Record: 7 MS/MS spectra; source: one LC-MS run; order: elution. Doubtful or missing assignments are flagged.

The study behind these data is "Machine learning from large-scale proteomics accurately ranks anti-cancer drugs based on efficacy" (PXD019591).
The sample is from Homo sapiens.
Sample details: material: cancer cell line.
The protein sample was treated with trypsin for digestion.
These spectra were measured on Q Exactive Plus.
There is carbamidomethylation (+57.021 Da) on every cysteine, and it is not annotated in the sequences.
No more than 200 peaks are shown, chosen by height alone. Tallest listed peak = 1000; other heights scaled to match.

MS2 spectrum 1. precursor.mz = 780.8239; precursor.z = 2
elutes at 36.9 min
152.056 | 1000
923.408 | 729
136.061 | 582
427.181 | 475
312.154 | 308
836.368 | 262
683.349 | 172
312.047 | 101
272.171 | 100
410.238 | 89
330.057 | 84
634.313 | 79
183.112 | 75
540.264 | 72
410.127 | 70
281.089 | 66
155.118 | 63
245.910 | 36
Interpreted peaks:
- b2-H3PO4, 183.112
- b2, 281.089
- b3-H3PO4, 312.154
- b3, 410.127
- b4-H3PO4, 427.181
- b5-H3PO4, 540.264
- y6, 634.313
- y8, 836.368
- y9, 923.408
Peptide call: S(ph)LEDISSDSSNQAK
Probability correct: 90%
PTMs: phosphorylation on S1

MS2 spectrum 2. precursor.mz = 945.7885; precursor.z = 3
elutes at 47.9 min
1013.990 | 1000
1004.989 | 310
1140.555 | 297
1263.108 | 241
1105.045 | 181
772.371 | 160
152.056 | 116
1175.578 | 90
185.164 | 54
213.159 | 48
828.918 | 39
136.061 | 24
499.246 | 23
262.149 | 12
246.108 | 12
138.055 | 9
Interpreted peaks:
- a2, 185.164
- b2, 213.159
- internal SSA, 246.108
- y2, 262.149
- y15 2+, 772.371
- y16 2+, 828.918
- y20-H2O 2+, 1004.989
- y20 2+, 1013.990
- y22-H3PO4 2+, 1105.045
- y23-H3PO4 2+, 1140.555
- y26-H3PO4 2+, 1263.108
Peptide call: VLSSAAS(ph)LPGSELPSSRPEGSQGGELSR
Probability correct: 80%
Other contenders: something else [20%]

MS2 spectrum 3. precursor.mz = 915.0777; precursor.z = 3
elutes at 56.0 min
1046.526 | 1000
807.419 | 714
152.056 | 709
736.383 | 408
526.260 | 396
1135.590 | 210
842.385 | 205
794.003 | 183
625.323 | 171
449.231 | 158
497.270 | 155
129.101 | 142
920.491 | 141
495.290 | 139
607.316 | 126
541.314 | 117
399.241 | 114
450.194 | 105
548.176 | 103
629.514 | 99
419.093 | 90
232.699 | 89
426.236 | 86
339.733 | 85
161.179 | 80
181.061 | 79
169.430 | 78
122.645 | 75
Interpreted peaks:
- y1-H2O, 129.101
- y4, 449.231
- b5, 526.260
- internal PS(ph)PDA, 548.176
- b6-H2O, 607.316
- b6, 625.323
- y7, 736.383
- y8, 807.419
- y9, 920.491
- y11, 1135.590
Peptide call: TPNNVVST(ph)PAPS(ph)PDASQLASSLSSQK
Probability correct: 70%
Other contenders: TPNNVVS(ph)TPAPS(ph)PDASQLASSLSSQK [15%]; something else [15%]
Localization is not certain.

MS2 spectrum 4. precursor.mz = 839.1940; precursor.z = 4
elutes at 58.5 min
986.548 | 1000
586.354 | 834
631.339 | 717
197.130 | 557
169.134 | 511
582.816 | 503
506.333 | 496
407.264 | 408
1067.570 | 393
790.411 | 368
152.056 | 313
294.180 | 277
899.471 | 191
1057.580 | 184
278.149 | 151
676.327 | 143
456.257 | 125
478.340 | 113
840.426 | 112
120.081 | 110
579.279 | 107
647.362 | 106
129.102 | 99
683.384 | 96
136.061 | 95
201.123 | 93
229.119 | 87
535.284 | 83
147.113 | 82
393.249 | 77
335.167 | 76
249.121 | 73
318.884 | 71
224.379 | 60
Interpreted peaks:
- y1-H2O, 129.102
- y1, 147.113
- a2, 169.134
- b2, 197.130
- b3, 294.180
- b4, 393.249
- internal PPVL, 407.264
- a5, 478.340
- b5, 506.333
- internal PPAPTD, 579.279
- y11 2+, 582.816
- y5, 586.354
- y12 2+, 631.339
- y8, 899.471
- y10, 1067.570
Peptide call: VPPVLPAPLTPHGTS(ph)PVGPPTPPPAPTDPQLTK
Probability correct: 45%
Other contenders: VPPVLPAPLT(ph)PHGTSPVGPPTPPPAPTDPQLTK [25%]; VPPVLPAPLTPHGTSPVGPPT(ph)PPPAPTDPQLTK [10%]; VPPVLPAPLTPHGT(ph)SPVGPPTPPPAPTDPQLTK [5%]
Localization is not certain.

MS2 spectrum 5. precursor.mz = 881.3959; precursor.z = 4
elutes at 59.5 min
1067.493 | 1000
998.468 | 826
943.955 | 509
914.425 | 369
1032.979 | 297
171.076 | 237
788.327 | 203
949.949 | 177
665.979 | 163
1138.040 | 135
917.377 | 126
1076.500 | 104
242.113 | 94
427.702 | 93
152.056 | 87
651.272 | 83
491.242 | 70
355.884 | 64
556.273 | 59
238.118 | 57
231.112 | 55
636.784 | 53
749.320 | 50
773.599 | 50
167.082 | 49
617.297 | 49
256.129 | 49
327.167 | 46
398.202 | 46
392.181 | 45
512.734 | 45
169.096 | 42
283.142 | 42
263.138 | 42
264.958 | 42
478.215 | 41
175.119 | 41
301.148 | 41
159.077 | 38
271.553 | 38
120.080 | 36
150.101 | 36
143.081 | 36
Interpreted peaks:
- internal AA, 143.081
- internal SA, 159.077
- internal AP, 169.096
- b2-H2O, 171.076
- y1, 175.119
- internal APS-H2O, 238.118
- b3-H2O, 242.113
- internal APS, 256.129
- internal SAAA, 301.148
- internal APSA, 327.167
- internal PSAAA, 398.202
- y4, 491.242
- y10 2+, 636.784
- y5, 651.272
- y19 3+, 665.979
- y6, 788.327
- y17 2+, 914.425
- y7, 917.377
- y18 2+, 949.949
- y19 2+, 998.468
- y20-H3PO4 2+, 1032.979
- y21-H3PO4 2+, 1076.500
Peptide call: STAPSAAASASASAAASS(ph)PAGGGAEALELLEHCGVCR
Probability correct: 80%
Other contenders: something else [20%]

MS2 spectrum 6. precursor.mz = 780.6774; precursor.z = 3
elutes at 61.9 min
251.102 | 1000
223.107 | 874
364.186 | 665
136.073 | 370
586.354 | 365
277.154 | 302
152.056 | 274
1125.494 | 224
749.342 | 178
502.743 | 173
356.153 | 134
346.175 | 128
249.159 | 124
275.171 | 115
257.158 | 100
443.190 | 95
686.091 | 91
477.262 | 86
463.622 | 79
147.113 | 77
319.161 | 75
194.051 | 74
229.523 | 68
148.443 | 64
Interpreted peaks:
- y1, 147.113
- a2, 223.107
- internal YL-CO, 249.159
- b2, 251.102
- y2-H2O, 257.158
- y2, 275.171
- internal YL, 277.154
- b3-H2O, 346.175
- internal PSGN, 356.153
- b3, 364.186
- internal PSGNS, 443.190
- y9 2+, 502.743
- y5, 586.354
Peptide call: SYLYLS(ph)PSGNSSPPGS(ph)PTLQK
Probability correct: 35%
Other contenders: SYLYLSPSGNSS(ph)PPGS(ph)PTLQK [30%]; SYLYLSPSGNS(ph)SPPGS(ph)PTLQK [10%]; SYLYLSPS(ph)GNSSPPGS(ph)PTLQK [5%]; something else [20%]
Localization is not certain.

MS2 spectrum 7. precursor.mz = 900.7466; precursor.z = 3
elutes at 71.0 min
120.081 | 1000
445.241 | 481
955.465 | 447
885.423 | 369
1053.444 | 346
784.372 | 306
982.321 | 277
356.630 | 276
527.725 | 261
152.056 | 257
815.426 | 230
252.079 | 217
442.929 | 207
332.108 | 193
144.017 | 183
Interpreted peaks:
- Imm-F, 120.081
- y4, 445.241
- b7, 784.372
- b8, 885.423
- y9-H3PO4, 955.465
- y9, 1053.444
Peptide call: LEDPTEVTPGLSFFNPVCAT(ph)PNSK
Probability correct: 60%
Other contenders: something else [40%]